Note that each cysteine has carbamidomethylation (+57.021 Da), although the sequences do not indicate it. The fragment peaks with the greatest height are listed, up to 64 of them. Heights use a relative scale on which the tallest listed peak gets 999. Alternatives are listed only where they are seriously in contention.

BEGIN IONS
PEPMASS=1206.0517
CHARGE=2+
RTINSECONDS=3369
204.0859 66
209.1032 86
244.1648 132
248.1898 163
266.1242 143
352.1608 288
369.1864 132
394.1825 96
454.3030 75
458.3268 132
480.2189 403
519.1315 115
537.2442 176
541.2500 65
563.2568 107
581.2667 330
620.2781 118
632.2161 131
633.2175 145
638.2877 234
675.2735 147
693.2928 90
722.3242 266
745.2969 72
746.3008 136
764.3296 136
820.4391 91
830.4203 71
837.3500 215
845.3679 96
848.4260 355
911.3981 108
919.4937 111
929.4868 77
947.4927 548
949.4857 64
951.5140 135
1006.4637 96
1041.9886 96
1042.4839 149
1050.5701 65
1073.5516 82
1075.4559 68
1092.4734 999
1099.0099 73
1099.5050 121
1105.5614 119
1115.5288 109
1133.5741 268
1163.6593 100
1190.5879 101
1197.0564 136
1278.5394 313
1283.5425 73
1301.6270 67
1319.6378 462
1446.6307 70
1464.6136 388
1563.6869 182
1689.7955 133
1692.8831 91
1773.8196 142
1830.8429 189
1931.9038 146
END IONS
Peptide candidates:
#1 VDHQTGPIVWGEPGTN[+0.9840]GQHAFY [0.99]
Modified residues: deamidation on N16
Molecular formula: C109H151N29O34
Error: -3.7 ppm
Intensity explained: 72%
Bond coverage: 15 of 21
Taxon: Homo sapiens
Stretches of unproven order: V1-D2, P7-I8, P13-T15, G17-Q18, F21-Y22
Assignments: y4 at 537.24, y6 at 722.32, y7 at 837.35, y10 at 1092.47, y12 at 1278.54, y13 at 1464.61, y14 at 1563.69, y16 at 1773.82, y17 at 1830.84, y18 at 1931.90, y20^2 at 1099.01, b3 at 352.16, b4 at 480.22, b5 at 581.27, b6 at 638.29, b8 at 848.43, b9 at 947.49, b10 at 1133.57, b11 at 1190.59, b12 at 1319.64, b16 at 1689.80, b19^2 at 1006.46, b20^2 at 1041.99, y10-NH3 at 1075.46, b5-H2O at 563.26, b6-H2O at 620.28, b8-H2O at 830.42, b9-H2O at 929.49, b12-H2O at 1301.63, a9 at 919.49, precursor-H2O^2 at 1197.06, internal HA at 209.10, internal HQ at 266.12, internal GQHA at 394.18, b20^2 iso1 at 1042.48, y20^2 iso1 at 1099.51

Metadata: The sample was taken from Homo sapiens. Conditions of this sample: strain: HCA2-hTert; material: primary fibroblasts; genotype: ATG5 knockout; treatment: heavy SILAC labeling (13C6 Arg, 13C6 Lys); time: 4 days of labeling; medium: SILAC MEM with 15% dialyzed FBS; setting: confluent quiescent culture; fraction: 4. Peptides were fragmented with HCD.